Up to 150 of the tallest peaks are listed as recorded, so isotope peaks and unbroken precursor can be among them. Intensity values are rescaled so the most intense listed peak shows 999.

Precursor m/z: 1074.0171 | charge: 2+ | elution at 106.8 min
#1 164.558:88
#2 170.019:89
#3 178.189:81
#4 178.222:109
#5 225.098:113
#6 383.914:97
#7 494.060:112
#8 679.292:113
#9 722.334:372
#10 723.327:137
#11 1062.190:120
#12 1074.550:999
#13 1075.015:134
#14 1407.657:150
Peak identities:
y6 722.334
b2 225.098
Putative IDs:
#1 HSTVLDIGEC[Carbamidomethyl]LTVPDEFSK (confidence 60%)
#2 another sequence or form (confidence 40%)
Measured neutral mass: 2146.020 Da

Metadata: Organism of origin: Homo sapiens. The sample: material: retinal pigment epithelium, organelle-enriched fraction; clinical group: early AMD (Minnesota Grading System stage 2). The peptides come from proteins digested with trypsin. Spectrometer: Orbitrap Fusion Lumos.